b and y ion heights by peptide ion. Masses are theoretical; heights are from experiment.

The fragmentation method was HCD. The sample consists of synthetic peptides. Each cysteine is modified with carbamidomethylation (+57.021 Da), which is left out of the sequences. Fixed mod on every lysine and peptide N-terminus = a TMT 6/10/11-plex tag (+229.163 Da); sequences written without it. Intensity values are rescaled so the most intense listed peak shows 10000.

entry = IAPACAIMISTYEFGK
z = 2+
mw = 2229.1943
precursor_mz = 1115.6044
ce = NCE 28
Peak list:
1. 343.254:4800 = b1
2. 376.276:800 = y1
3. 414.291:10000 = b2
4. 433.297:1500 = y2
5. 580.366:2200 = y3
6. 582.381:800 = b4
7. 709.408:1200 = y4
8. 742.412:900 = b5
9. 813.449:1100 = b6
10. 872.472:900 = y5
11. 908.962:500 = y14 2+
12. 926.533:2100 = b7
13. 944.481:1200 = y15 2+
14. 973.519:900 = y6
15. 1057.574:1500 = b8
16. 1060.551:3401 = y7
17. 1170.658:1801 = b9
18. 1173.635:1300 = y8
19. 1257.690:400 = b10
20. 1304.676:1700 = y9
21. 1417.760:700 = y10
22. 1488.797:600 = y11
23. 1650.843:500 = b13
24. 1816.917:1400 = y14
25. 1887.955:800 = y15

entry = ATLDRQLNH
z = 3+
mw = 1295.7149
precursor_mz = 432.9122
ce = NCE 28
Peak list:
1. 156.077:3799 = y1
2. 270.120:300 = y2
3. 334.185:500 = y5 2+
4. 393.737:500 = b5 2+
5. 402.255:500 = b2
6. 457.766:600 = b6 2+
7. 498.765:100 = y8 2+
8. 511.262:100 = y4
9. 514.309:1200 = b7 2+
10. 515.339:300 = b3
11. 571.330:10000 = b8 2+
12. 630.366:1000 = b4

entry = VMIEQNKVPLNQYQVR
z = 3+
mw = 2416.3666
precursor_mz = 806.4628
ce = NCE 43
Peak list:
1. 175.119:4800 = y1
2. 274.187:900 = y2
3. 329.239:10000 = b1
4. 402.246:800 = y3
5. 460.279:7002 = b2
6. 565.309:900 = y4
7. 573.363:2900 = b3
8. 651.386:3799 = b7 2+
9. 693.368:700 = y5
10. 700.920:2000 = b8 2+
11. 702.406:2700 = b4
12. 737.441:100 = y10 2+
13. 749.447:100 = b9 2+
14. 805.989:200 = b10 2+
15. 807.411:900 = y6
16. 830.464:1100 = b5
17. 858.491:100 = y12 2+
18. 863.010:300 = b11 2+
19. 920.495:600 = y7
20. 923.013:100 = y13 2+
21. 927.040:200 = b12 2+
22. 944.507:1100 = b6
23. 1017.548:5098 = y8
24. 1072.601:400 = b14 2+
25. 1116.616:1100 = y9
26. 1122.135:100 = b15 2+

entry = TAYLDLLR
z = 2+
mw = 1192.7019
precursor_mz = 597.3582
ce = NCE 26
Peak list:
1. 175.119:3401 = y1
2. 288.203:200 = y2
3. 331.218:800 = b1
4. 401.287:9600 = y3
5. 516.314:200 = y4
6. 565.318:600 = b3
7. 629.398:300 = y5
8. 678.402:500 = b4
9. 793.429:10000 = b5
10. 863.499:900 = y7
11. 906.513:2300 = b6
12. 1019.597:1899 = b7

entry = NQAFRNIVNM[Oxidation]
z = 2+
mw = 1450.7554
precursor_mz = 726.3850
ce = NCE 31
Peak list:
1. 166.053:1609 = y1
2. 280.096:3333 = y2
3. 344.213:2413 = b1
4. 379.165:690 = y3
5. 423.743:1379 = b5 2+
6. 472.272:2759 = b2
7. 480.764:2184 = b6 2+
8. 537.306:3679 = b7 2+
9. 543.309:1609 = b3
10. 586.841:7124 = b8 2+
11. 643.862:10000 = b9 2+
12. 690.377:1379 = b4
13. 762.393:230 = y6
14. 846.478:345 = b5
15. 909.461:230 = y7
16. 960.521:115 = b6
17. 980.498:345 = y8
18. 1073.605:345 = b7
19. 1108.557:345 = y9
20. 1172.674:804 = b8
21. 1286.717:230 = b9

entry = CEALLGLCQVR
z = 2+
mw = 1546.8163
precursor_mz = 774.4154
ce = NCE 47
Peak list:
1. 175.119:7900 = y1
2. 274.187:1500 = y2
3. 390.201:5498 = b1
4. 402.246:1100 = y3
5. 519.243:8398 = b2
6. 562.277:2500 = y4
7. 590.281:10000 = b3
8. 675.361:2100 = y5
9. 703.365:7598 = b4
10. 732.382:700 = y6
11. 816.449:2100 = b5
12. 845.466:600 = y7
13. 873.470:3401 = b6
14. 958.550:600 = y8
15. 986.554:500 = b7
16. 1029.587:700 = y9
17. 1158.630:200 = y10

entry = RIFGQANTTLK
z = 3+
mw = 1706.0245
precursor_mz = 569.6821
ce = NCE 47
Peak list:
1. 193.639:1200 = b1 2+
2. 250.181:200 = b2 2+
3. 323.716:200 = b3 2+
4. 352.226:1000 = b4 2+
5. 376.276:10000 = y1
6. 386.271:1801 = b1
7. 403.253:400 = y5 2+
8. 416.256:3101 = b5 2+
9. 451.774:700 = b6 2+
10. 489.360:5498 = y2
11. 499.355:600 = b2
12. 508.796:1600 = b7 2+
13. 559.319:300 = b8 2+
14. 590.407:2800 = y3
15. 691.455:700 = y4
16. 703.445:2100 = b4
17. 805.498:300 = y5
18. 831.504:1600 = b5
19. 902.541:600 = b6
20. 1016.584:600 = b7

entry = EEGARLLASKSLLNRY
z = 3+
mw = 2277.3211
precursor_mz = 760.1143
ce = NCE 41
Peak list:
1. 182.081:2812 = y1
2. 338.182:3125 = y2
3. 359.213:10000 = b1
4. 386.711:5938 = b5 2+
5. 443.253:938 = b6 2+
6. 452.225:1875 = y3
7. 488.255:7500 = b2
8. 535.314:938 = b8 2+
9. 545.277:3750 = b3
10. 565.309:2188 = y4
11. 605.361:625 = y8 2+
12. 616.314:3125 = b4
13. 640.880:938 = y9 2+
14. 678.393:2812 = y5
15. 697.422:1562 = y10 2+
16. 753.964:1250 = y11 2+
17. 757.459:625 = b10 2+
18. 765.425:3750 = y6
19. 772.415:1562 = b5
20. 800.975:1875 = b11 2+
21. 857.517:1875 = b12 2+
22. 896.044:2188 = y14 2+
23. 914.059:938 = b13 2+
24. 960.565:2188 = y15 2+
25. 971.080:8125 = b14 2+
26. 1280.752:938 = y9

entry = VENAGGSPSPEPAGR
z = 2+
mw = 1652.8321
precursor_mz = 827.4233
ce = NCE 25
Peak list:
1. 175.119:1000 = y1
2. 232.140:700 = y2
3. 329.239:3701 = b1
4. 400.230:10000 = y4
5. 458.281:3101 = b2
6. 572.324:1500 = b3
7. 626.326:1400 = y6
8. 643.361:1801 = b4
9. 700.383:1000 = b5
10. 757.404:1300 = b6
11. 810.410:3501 = y8
12. 844.436:3701 = b7
13. 897.442:700 = y9
14. 954.464:700 = y10
15. 1011.485:2400 = y11
16. 1028.521:2700 = b9
17. 1082.522:1400 = y12
18. 1196.565:3101 = y13
19. 1254.616:8198 = b11
20. 1325.608:3701 = y14
21. 1479.728:900 = b14

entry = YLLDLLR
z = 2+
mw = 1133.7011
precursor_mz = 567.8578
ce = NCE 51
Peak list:
1. 175.119:10000 = y1
2. 288.203:900 = y2
3. 393.234:6602 = b1
4. 401.287:3999 = y3
5. 506.318:5098 = b2
6. 516.314:300 = y4
7. 619.402:1600 = b3
8. 629.398:300 = y5
9. 734.429:6699 = b4
10. 742.482:300 = y6